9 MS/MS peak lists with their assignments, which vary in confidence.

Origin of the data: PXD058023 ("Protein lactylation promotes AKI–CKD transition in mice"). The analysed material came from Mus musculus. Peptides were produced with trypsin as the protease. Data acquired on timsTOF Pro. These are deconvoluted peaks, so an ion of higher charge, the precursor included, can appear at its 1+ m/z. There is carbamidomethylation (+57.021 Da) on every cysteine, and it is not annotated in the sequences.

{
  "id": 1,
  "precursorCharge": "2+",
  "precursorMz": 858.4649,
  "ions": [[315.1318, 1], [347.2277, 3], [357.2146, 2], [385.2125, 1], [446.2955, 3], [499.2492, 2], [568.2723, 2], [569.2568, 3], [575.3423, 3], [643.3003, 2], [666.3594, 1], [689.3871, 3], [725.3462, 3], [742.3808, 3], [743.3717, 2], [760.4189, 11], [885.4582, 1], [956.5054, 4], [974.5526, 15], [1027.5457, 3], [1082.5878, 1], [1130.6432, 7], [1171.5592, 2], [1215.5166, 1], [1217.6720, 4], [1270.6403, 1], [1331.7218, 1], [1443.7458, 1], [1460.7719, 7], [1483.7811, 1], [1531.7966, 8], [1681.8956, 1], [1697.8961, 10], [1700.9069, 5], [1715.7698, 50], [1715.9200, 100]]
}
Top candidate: ALAENSGVK(+86.04)ANEVISK (confidence 90%)
Elemental formula: C73H126N20O27
Calculated monoisotopic mass: 1714.9101 Da
Precursor error: +3.0 ppm
Explained intensity: 73%
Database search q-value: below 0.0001
Observed mass: 1714.915 Da
Matched peaks:
- y3, 347.2277
- y4, 446.2955
- y5, 575.3423
- y6, 689.3871
- y7, 760.4189
- y8, 974.5526
- y10, 1130.6432
- y11, 1217.6720
- y12, 1331.7218
- y12++, 666.3594
- y13, 1460.7719
- y14, 1531.7966
- b4, 385.2125
- b5, 499.2492
- b7, 643.3003
- b8, 742.3808
- b9, 956.5054
- b10, 1027.5457
- b12, 1270.6403
- y13-NH3, 1443.7458
- b6-H2O, 568.2723
- b6-NH3, 569.2568
- b8-NH3, 725.3462
- a4, 357.2146
- precursor, 1715.9200
- int AEN, 315.1318

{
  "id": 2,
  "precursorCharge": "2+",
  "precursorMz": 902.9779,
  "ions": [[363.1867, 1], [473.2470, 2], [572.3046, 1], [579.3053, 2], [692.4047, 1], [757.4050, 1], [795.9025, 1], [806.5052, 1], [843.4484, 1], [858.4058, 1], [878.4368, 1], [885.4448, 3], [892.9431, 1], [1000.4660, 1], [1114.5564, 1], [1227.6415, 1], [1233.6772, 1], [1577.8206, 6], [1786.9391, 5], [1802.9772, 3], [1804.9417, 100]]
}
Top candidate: NIHK(+86.04)LLDEVFFSEK (confidence 40%); alternatively other (confidence 60%)
Observed mass: 1803.941 Da
Matched peaks:
- y3, 363.1867
- y7, 885.4448
- y8, 1000.4660
- y12, 1577.8206
- b5, 692.4047
- precursor, 1804.9417

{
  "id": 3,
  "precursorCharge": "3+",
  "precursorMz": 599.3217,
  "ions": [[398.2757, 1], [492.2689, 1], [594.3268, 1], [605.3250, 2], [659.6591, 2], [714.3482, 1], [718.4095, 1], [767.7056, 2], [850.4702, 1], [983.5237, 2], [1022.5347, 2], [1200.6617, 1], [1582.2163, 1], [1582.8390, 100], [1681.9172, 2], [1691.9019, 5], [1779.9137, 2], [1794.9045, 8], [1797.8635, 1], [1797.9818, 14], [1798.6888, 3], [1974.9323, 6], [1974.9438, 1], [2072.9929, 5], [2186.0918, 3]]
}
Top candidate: unknown
Observed mass: 1794.943 Da

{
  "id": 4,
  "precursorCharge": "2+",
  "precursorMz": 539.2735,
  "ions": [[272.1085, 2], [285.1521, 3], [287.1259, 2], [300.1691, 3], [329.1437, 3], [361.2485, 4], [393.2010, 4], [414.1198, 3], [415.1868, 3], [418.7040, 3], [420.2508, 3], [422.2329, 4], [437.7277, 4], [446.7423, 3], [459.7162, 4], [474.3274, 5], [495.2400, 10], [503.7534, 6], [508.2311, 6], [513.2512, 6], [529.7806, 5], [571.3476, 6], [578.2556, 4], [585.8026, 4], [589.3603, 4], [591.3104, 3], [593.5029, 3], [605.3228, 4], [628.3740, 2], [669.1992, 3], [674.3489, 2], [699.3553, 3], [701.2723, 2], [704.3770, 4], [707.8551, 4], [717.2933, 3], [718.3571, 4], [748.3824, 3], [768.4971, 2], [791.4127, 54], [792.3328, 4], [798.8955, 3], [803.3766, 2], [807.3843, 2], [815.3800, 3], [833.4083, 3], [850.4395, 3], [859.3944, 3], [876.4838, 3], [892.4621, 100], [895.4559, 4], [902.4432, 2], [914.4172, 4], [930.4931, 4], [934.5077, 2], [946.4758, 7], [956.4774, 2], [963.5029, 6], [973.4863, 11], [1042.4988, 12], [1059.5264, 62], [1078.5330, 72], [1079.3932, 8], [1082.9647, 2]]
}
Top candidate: NATSDDIK(+86.04)K (confidence 70%); alternatively NATSDDIKK(+86.04) (confidence 20%)
Protein: DnaJ homolog subfamily C member 5 (Dnajc5, P60904)
Protein positions: 25-33
Observed mass: 1076.532 Da
Matched peaks, taking the likeliest candidate:
- y2, 361.2485
- y3, 474.3274
- y4, 589.3603
- y5, 704.3770
- y6, 791.4127
- y7, 892.4621
- y7++, 446.7423
- y8, 963.5029
- b7, 717.2933
- y4-H2O, 571.3476
- y7-H2O++, 437.7277
- y8-NH3, 946.4758
- b8-NH3, 914.4172

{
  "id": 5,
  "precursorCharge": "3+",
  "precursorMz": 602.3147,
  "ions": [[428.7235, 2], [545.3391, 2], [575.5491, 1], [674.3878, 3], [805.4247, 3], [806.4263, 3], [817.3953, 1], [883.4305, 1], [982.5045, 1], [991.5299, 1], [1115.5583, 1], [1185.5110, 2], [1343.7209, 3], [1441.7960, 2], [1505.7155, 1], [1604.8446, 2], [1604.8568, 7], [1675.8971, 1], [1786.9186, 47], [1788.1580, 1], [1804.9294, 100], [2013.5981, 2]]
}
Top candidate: EAYVHK(+86.04)SVMEELKR (confidence 35%); alternatively other (confidence 65%)
Observed mass: 1803.922 Da
Matched peaks:
- y4, 545.3391
- y5, 674.3878
- y6, 805.4247
- y8, 991.5299
- y11, 1441.7960
- y12, 1604.8446
- y13, 1675.8971
- b7-H2O, 883.4305
- b8-H2O, 982.5045
- precursor, 1804.9294

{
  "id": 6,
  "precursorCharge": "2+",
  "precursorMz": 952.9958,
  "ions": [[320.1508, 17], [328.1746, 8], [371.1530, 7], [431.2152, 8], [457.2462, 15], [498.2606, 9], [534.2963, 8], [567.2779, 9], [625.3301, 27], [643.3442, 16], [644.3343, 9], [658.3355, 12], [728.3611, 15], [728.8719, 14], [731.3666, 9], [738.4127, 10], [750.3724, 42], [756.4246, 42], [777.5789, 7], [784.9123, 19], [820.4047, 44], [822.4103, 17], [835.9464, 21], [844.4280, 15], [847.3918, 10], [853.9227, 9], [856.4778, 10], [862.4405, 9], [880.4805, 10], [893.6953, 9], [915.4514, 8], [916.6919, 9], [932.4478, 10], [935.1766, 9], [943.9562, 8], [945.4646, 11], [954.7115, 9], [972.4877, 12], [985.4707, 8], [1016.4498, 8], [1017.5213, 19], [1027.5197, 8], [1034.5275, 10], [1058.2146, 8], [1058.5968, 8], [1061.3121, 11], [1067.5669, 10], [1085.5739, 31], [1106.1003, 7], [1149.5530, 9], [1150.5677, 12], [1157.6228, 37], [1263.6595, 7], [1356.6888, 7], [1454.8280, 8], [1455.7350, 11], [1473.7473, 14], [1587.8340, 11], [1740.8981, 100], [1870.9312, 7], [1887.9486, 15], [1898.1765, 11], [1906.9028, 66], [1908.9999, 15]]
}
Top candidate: TQVQSVIDK(+86.04)ASETLTAQ (confidence 40%); alternatively other (confidence 60%)
Observed mass: 1903.977 Da
Matched peaks:
- y8, 820.4047
- y9, 1034.5275
- y10, 1149.5530
- b4, 457.2462
- b6, 643.3442
- b7, 756.4246
- b9, 1085.5739
- b13, 1473.7473
- b15++, 844.4280
- y6-H2O, 644.3343
- y7-H2O, 731.3666
- y9-NH3, 1017.5213
- b6-H2O, 625.3301
- b7-H2O, 738.4127
- b9-H2O, 1067.5669
- b9-H2O++, 534.2963
- b13-H2O, 1455.7350
- b13-H2O++, 728.3611
- b13-NH3++, 728.8719
- b14-H2O++, 784.9123
- b16-H2O, 1740.8981
- int SETL, 431.2152

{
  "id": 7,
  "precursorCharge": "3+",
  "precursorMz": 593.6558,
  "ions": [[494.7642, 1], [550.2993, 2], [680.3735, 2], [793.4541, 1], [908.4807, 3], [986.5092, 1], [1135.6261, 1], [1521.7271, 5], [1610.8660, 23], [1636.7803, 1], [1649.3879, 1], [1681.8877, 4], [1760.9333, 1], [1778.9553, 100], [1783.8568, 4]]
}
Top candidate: PAPLQHQVDIYQK(+86.04)R (confidence 40%); alternatively other (confidence 60%)
Observed mass: 1777.946 Da
Matched peaks:
- y4, 680.3735
- y5, 793.4541
- y6, 908.4807
- y8, 1135.6261
- y12, 1610.8660
- y13, 1681.8877
- b9, 986.5092
- b10++, 550.2993
- precursor, 1778.9553

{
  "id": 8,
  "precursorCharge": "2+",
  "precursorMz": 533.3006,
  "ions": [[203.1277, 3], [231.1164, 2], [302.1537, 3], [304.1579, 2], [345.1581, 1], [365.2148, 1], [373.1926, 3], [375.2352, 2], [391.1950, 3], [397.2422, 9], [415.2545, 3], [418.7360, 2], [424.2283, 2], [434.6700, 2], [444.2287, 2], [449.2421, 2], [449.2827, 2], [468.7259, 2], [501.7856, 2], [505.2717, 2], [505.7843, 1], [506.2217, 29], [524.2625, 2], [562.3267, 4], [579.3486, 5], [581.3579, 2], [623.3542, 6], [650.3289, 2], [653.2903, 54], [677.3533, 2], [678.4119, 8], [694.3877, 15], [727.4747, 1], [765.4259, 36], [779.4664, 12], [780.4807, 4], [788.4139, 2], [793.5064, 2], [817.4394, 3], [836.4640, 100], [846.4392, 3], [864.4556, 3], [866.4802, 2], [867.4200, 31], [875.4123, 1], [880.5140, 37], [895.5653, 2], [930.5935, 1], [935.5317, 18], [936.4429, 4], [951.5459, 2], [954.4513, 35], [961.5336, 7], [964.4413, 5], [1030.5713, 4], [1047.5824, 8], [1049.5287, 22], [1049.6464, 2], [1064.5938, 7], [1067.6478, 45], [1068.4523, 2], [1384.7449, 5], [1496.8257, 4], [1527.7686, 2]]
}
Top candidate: NATTVKFAK(+86.04) (confidence 20%); alternatively NATTVK(+86.04)FAK (confidence 15%); alternatively other (confidence 65%)
Observed mass: 1064.587 Da
Matched peaks, taking the likeliest candidate:
- y4, 579.3486
- y5, 678.4119
- y6, 779.4664
- y7, 880.5140
- y8, 951.5459
- y4-NH3, 562.3267
- b7-NH3++, 373.1926

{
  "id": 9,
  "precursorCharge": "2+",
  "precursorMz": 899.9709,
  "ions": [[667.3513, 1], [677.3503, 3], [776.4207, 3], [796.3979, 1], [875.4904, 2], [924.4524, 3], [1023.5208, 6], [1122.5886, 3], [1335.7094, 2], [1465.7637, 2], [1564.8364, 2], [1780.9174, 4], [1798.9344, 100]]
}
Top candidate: SFVEK(+86.04)VVQEQGTHPK (confidence 85%); alternatively other (confidence 15%)
Elemental formula: C80H127N21O26
Calculated monoisotopic mass: 1797.9261 Da
Precursor error: +0.6 ppm
Explained intensity: 96%
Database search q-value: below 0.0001
Protein: Myosin-9 (Myh9, Q8VDD5)
Protein positions: 541-555
Observed mass: 1797.927 Da
Matched peaks:
- y6, 667.3513
- y7, 796.3979
- y8, 924.4524
- y9, 1023.5208
- y10, 1122.5886
- y12, 1465.7637
- y13, 1564.8364
- b5, 677.3503
- b6, 776.4207
- b7, 875.4904
- precursor, 1798.9344